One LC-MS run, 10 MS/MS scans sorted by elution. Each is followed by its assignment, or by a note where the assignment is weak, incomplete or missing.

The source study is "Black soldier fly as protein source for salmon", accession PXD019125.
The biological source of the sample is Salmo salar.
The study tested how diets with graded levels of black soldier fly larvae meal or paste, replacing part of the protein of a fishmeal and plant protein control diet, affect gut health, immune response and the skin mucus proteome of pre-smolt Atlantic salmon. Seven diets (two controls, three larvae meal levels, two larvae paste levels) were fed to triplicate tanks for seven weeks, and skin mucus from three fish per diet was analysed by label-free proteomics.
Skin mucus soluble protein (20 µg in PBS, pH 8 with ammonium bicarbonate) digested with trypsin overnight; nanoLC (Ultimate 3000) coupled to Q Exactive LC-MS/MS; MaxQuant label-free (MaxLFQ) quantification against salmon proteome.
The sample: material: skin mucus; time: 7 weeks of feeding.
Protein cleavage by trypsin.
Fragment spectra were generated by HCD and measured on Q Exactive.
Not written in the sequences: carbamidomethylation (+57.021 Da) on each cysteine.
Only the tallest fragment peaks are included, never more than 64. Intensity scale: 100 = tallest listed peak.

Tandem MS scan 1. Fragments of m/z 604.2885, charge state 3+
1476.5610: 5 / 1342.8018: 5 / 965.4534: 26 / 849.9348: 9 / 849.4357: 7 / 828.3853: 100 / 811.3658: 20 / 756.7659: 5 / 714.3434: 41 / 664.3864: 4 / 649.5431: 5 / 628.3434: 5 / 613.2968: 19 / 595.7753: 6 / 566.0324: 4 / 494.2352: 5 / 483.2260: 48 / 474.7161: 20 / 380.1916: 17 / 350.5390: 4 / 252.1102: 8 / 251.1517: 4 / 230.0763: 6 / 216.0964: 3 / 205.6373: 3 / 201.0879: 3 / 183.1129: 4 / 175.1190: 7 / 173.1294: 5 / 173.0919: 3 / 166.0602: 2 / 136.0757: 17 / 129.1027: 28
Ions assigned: none
Best hit: no reliable match

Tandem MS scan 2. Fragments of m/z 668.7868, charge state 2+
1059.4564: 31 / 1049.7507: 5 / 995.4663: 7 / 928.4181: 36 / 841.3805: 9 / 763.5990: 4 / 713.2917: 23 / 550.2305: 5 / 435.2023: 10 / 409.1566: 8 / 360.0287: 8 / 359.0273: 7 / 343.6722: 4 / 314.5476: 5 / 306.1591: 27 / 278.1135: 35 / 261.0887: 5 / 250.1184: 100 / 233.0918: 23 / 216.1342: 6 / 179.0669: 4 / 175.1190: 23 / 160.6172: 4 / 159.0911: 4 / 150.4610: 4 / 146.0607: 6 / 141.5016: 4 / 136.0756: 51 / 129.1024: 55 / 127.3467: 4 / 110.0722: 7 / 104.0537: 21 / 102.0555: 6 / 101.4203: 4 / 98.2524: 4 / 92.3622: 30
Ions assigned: 102.0555 (imm E), 104.0537 (imm M), 136.0756 (imm Y), 175.1190 (y1), 216.1342 (int(SK)), 250.1184 (a2), 261.0887 (b2-NH3), 278.1135 (b2), 306.1591 (y2), 409.1566 (b3), 435.2023 (y3), 550.2305 (y4), 713.2917 (y5), 841.3805 (y6), 928.4181 (y7), 1059.4564 (y8)
Best hit: NYMSKYDEMR
Assignment confidence: 99%
Not ruled out: -
PTMs: none | Precursor mass error: +0.2 ppm | Matched intensity: 67% | Cleavages seen: 8 of 9 | Source protein: Mannose-specific lectin (LOC106597230, A0A1S3QW80) | Order not fixed by the main ion series: N1-Y2

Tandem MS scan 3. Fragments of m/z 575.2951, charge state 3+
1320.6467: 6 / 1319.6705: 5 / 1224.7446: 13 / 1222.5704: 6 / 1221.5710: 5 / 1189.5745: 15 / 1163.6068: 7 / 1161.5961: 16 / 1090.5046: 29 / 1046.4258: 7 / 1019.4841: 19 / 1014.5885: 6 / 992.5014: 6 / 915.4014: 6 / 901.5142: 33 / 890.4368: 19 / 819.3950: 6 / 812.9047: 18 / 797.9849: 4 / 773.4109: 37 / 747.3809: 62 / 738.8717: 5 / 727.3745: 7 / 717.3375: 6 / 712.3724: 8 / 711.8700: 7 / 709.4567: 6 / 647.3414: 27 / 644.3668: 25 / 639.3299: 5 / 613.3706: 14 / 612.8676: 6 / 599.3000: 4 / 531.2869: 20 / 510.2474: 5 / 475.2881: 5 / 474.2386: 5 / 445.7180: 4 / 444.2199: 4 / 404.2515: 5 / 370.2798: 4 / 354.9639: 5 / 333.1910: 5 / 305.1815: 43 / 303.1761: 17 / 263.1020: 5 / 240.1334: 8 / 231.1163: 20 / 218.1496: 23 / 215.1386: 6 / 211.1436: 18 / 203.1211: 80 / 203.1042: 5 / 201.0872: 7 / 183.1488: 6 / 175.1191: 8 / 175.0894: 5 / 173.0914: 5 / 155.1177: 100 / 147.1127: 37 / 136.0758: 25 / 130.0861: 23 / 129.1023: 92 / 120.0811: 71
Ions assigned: 129.1023 (y1-H2O), 130.0861 (y1-NH3), 136.0758 (imm Y), 147.1127 (y1), 203.1211 (a2), 218.1496 (y2), 231.1163 (b2), 305.1815 (y3), 404.2515 (y4), 475.2881 (y5), 647.3414 (y11²⁺), 711.8700 (y12²⁺), 712.3724 (y12²⁺+i), 738.8717 (y13-NH3²⁺), 747.3809 (y13²⁺), 812.9047 (y14²⁺)
Best hit: VMAEIREQYEAVSAK
Assignment confidence: 99%
Not ruled out: -
PTMs: none | Precursor mass error: +1.4 ppm | Matched intensity: 43% | Cleavages seen: 9 of 14 | Order not fixed by the main ion series: I5-E10

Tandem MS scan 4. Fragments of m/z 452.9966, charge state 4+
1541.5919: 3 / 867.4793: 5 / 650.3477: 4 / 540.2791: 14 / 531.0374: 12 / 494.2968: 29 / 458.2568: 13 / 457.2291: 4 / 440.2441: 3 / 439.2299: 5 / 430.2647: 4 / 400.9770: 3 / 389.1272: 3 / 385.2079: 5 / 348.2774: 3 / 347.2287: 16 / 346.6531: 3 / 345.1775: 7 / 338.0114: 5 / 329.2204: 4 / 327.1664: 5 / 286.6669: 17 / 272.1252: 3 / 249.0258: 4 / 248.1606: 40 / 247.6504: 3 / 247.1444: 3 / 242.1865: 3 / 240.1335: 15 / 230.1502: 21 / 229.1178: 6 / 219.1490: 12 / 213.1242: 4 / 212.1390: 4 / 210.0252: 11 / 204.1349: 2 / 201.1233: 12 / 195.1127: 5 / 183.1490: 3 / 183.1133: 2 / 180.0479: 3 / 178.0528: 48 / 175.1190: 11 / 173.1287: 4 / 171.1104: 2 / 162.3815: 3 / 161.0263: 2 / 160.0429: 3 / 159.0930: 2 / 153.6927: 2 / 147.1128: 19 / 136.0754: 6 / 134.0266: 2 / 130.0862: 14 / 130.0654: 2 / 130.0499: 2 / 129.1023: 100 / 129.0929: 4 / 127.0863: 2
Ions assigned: 129.1023 (y1-H2O), 130.0862 (y1-NH3), 147.1128 (y1), 212.1390 (b2-H2O), 213.1242 (b2-NH3), 230.1502 (b2), 247.6504 (y4²⁺), 248.1606 (y2), 327.1664 (b3-H2O), 329.2204 (y3-H2O), 345.1775 (b3), 347.2287 (y3), 389.1272 (int(GDSE)), 430.2647 (a4), 439.2299 (b12³⁺), 457.2291 (int(DIVE)), 458.2568 (b4), 494.2968 (y4)
Best hit: TKDIVEKIGDSEFVTK
Assignment confidence: 90%
Not ruled out: -
PTMs: none | Precursor mass error: +0.3 ppm | Matched intensity: 53% | Cleavages seen: 7 of 15 | Source protein: Apolipoprotein C-I (apoc1, A0A1S3N6L4) | Order not fixed by the main ion series: T1-K2, V5-E12

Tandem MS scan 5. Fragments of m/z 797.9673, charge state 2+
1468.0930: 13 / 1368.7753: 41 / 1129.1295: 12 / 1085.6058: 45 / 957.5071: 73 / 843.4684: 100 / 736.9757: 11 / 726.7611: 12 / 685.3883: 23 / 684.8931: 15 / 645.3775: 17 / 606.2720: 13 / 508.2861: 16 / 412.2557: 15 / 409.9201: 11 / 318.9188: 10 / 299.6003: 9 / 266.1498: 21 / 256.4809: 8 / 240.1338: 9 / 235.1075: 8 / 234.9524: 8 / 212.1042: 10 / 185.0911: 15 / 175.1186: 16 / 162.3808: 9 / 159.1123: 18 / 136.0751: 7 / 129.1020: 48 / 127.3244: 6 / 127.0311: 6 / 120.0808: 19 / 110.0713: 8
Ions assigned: 136.0751 (imm Y), 175.1186 (y1), 185.0911 (int(PS)), 212.1042 (int(NP)), 412.2557 (int(PSVK)), 645.3775 (y5), 684.8931 (y12²⁺), 685.3883 (y12²⁺+i), 843.4684 (y7), 957.5071 (y8), 1085.6058 (y9), 1368.7753 (y12)
Best hit: LLPSVKNPTPPLYR
Assignment confidence: 90%
Not ruled out: -
PTMs: none | Precursor mass error: -2.6 ppm | Matched intensity: 58% | Cleavages seen: 6 of 13 | Order not fixed by the main ion series: P3-V5, P8-T9, P10-Y13

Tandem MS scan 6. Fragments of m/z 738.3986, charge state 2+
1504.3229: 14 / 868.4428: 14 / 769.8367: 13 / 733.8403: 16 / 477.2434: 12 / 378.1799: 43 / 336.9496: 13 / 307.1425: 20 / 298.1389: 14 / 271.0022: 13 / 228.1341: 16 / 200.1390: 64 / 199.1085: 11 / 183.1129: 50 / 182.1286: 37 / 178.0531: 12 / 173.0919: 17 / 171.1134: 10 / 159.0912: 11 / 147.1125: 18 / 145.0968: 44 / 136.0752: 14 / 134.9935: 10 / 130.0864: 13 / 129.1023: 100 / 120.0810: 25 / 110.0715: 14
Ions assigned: 129.1023 (y1-H2O), 130.0864 (y1-NH3), 147.1125 (y1), 200.1390 (a2), 228.1341 (b2), 298.1389 (b3-NH3), 307.1425 (y2), 378.1799 (y3), 477.2434 (y4), 868.4428 (b9-H2O)
Best hit: QVSASTAQLLVACK
Assignment confidence: 90%
Not ruled out: -
PTMs: only the fixed ones | Precursor mass error: +0.9 ppm | Matched intensity: 49% | Cleavages seen: 5 of 13 | Source protein: Talin-1 isoform X1 (tln1, A0ABM3CSR7) | Order not fixed by the main ion series: Q1-V2, S3-L10

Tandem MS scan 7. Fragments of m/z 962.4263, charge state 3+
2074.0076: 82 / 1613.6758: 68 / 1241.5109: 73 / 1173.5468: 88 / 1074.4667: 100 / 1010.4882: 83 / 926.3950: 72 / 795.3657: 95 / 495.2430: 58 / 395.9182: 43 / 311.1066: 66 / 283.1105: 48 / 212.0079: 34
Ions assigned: 283.1105 (a2), 311.1066 (b2), 495.2430 (y5), 795.3657 (y7), 926.3950 (y8), 1074.4667 (b9), 1173.5468 (b10), 1241.5109 (y11), 1613.6758 (y14)
Best hit: M[Oxidation]YLHNDGNLVVEKDGEEMWNSSSSK
Assignment confidence: 90%
Not ruled out: -
PTMs: oxidation on M1 | Precursor mass error: -2.5 ppm | Matched intensity: 73% | Cleavages seen: 8 of 24 | Source protein: Mannose-specific lectin (LOC106597230, A0A1S3QW80) | Order not fixed by the main ion series: M1-Y2, L3-L9, E12-D14, G15-E17, W19-N20, S21-K25

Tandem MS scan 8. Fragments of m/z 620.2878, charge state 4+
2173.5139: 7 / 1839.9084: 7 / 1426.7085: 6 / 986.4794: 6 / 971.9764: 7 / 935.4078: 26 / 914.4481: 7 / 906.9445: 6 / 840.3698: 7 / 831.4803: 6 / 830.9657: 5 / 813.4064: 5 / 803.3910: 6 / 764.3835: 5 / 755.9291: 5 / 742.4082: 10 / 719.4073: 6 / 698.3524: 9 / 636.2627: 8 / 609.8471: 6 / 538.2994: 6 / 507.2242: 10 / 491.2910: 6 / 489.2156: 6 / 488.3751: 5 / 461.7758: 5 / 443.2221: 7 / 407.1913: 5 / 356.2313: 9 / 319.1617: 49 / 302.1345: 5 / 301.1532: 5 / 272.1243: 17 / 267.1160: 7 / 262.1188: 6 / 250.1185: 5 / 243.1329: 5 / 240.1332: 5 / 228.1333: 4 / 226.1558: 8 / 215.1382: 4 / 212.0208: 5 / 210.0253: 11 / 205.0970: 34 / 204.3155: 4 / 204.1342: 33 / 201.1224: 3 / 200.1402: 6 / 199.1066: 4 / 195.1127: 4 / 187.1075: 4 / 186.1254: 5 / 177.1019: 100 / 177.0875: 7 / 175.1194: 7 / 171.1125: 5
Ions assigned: 177.1019 (a2), 186.1254 (y2-H2O), 187.1075 (y2-NH3), 204.1342 (y2), 205.0970 (b2), 262.1188 (b3), 301.1532 (y3-NH3), 407.1913 (int(KYD)), 538.2994 (int(FVKY)), 840.3698 (y16²⁺), 914.4481 (b8)
Best hit: GFGFVKYDNAEDAKDALDGM[Oxidation]NGK
Assignment confidence: 60%
Not ruled out: none of these - 40%

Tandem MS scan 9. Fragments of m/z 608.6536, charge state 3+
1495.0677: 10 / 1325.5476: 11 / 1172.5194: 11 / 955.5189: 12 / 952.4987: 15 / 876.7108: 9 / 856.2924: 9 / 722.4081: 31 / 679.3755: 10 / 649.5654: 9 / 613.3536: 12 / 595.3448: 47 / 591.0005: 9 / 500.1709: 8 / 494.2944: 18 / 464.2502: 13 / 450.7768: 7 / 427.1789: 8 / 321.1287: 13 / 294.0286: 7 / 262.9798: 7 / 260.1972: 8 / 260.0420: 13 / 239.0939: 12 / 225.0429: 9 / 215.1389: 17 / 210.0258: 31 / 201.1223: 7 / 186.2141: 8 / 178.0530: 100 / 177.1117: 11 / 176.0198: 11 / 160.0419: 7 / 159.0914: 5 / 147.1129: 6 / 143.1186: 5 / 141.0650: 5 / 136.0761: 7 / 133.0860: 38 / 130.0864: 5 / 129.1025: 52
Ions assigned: 129.1025 (y1-H2O), 130.0864 (y1-NH3), 147.1129 (y1), 177.1117 (b3-H2O²⁺), 215.1389 (a2), 260.1972 (y2), 494.2944 (y4), 595.3448 (b5-H2O), 613.3536 (b5), 722.4081 (y6), 952.4987 (y8)
Best hit: ELKELMQTELDSFLK
Assignment confidence: 90%
Not ruled out: -
PTMs: none | Precursor mass error: +0.2 ppm | Matched intensity: 35% | Cleavages seen: 6 of 14 | Source protein: Protein S100 (LOC106606009, A0ABM3EUX7) | Order not fixed by the main ion series: E1-L5, M6-Q7, T8-E9, L10-D11, S12-F13

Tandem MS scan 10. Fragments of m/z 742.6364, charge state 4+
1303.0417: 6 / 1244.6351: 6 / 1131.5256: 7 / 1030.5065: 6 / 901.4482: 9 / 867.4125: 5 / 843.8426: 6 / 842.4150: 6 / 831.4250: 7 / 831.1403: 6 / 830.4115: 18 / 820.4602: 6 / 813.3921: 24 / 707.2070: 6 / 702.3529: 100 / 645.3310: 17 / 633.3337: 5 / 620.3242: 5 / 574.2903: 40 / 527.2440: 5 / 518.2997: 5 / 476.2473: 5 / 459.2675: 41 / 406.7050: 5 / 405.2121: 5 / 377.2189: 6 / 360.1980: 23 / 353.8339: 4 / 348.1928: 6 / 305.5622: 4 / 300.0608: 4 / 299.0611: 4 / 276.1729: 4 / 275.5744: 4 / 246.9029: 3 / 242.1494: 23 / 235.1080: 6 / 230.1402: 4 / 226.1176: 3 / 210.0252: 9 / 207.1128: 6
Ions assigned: 207.1128 (int(AY-CO)), 230.1402 (y4²⁺), 235.1080 (int(AY)), 242.1494 (b3), 276.1729 (int(FK)), 348.1928 (int(IAY)), 360.1980 (y3), 377.2189 (a4), 405.2121 (b4), 406.7050 (y8-H2O²⁺), 459.2675 (y4), 518.2997 (b5), 574.2903 (y5), 645.3310 (y6), 702.3529 (y7), 813.3921 (y8-NH3), 830.4115 (y8), 901.4482 (y9), 1030.5065 (y10), 1131.5256 (y11), 1244.6351 (y12)
Best hit: GIAYIAFKTEAIADKMLTEAQGADVQGR
Assignment confidence: 90%
Not ruled out: -
PTMs: none | Precursor mass error: -0.2 ppm | Matched intensity: 78% | Cleavages seen: 13 of 27 | Source protein: Nucleolin (ncl, A0A1S3MQ74) | Order not fixed by the main ion series: G1-A3, A6-M16, Q26-R28